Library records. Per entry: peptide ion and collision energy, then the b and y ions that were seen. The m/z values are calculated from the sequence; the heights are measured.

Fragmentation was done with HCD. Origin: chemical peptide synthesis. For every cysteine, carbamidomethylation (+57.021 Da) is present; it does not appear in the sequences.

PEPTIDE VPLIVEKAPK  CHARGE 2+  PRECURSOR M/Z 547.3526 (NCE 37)
147.113=13 [y1]
197.128=59 [b2]
244.166=70 [y2]
310.213=29 [b3]
315.203=31 [y3]
336.208=2 [y6++]
392.750=6 [y7++]
423.297=22 [b4]
443.298=25 [y4]
449.292=9 [y8++]
497.818=76 [y9++]
522.365=3 [b5]
572.340=32 [y5]
651.408=2 [b6]
671.409=81 [y6]
779.503=1 [b7]
784.493=100 [y7]
850.540=4 [b8]
897.577=52 [y8]
994.630=11 [y9]

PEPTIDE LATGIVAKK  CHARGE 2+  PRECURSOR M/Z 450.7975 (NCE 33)
147.113=23 [y1]
185.128=58 [b2]
275.208=24 [y2]
279.702=2 [y5++]
286.176=4 [b3]
308.213=3 [y6++]
343.198=12 [b4]
346.245=32 [y3]
358.737=22 [y7++]
394.255=8 [y8++]
445.313=40 [y4]
456.282=1 [b5]
558.397=12 [y5]
615.419=46 [y6]
716.466=100 [y7]
787.504=51 [y8]

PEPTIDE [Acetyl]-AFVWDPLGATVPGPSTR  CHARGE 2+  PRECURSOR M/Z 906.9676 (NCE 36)
175.119=13 [y1]
261.123=60 [b2]
276.167=1 [y2]
360.192=39 [b3]
460.251=3 [y4]
517.273=3 [y5]
546.271=9 [b4]
576.822=2 [y12++]
614.326=100 [y6]
713.394=10 [y7]
758.351=4 [b6]
814.442=13 [y8]
885.479=8 [y9]
942.500=19 [y10]
1055.584=6 [y11]
1152.637=58 [y12]
1267.664=13 [y13]
1296.662=2 [b12]
1453.743=5 [y14]

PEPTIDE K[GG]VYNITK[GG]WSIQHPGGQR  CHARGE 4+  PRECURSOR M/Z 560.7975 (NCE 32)
175.119=7 [y1]
257.640=23 [y5++]
326.170=8 [y6++]
342.214=8 [b2]
360.199=3 [y3]
390.199=5 [y7++]
417.220=18 [y4]
446.741=8 [y8++]
450.238=4 [b9+++]
490.257=41 [y9++]
503.595=7 [y12+++]
505.277=8 [b3]
514.273=100 [y5]
541.290=3 [y13+++]
583.297=57 [y10++]
619.320=18 [b4]
631.338=3 [b8++]
633.659=4 [y15+++]
651.332=30 [y6]
704.366=29 [y11++]
731.396=3 [b10++]
732.404=17 [b5]
754.889=15 [y12++]
779.391=16 [y7]
811.432=5 [y13++]
833.452=6 [b6]
868.453=4 [y14++]
892.475=8 [y8]
979.507=12 [y9]
1165.586=8 [y10]

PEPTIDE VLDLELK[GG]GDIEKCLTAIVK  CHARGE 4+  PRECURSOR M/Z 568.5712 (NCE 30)
147.113=16 [y1]
213.160=40 [b2]
246.181=13 [y2]
328.187=14 [b3]
359.265=4 [y3]
402.736=6 [y7++]
466.784=11 [y8++]
530.296=11 [y13+++]
531.350=6 [y5]
567.990=23 [y14+++]
570.313=12 [b5]
587.847=16 [y10++]
611.005=11 [y15+++]
638.340=4 [b16+++]
644.434=7 [y6]
645.360=10 [y11++]
648.699=22 [y16+++]
673.871=100 [y12++]
687.042=47 [y17+++]
724.736=34 [y18+++]
794.940=58 [y13++]
804.465=20 [y7]
851.482=70 [y14++]
916.003=73 [y15++]
972.545=16 [y16++]
1030.059=10 [y17++]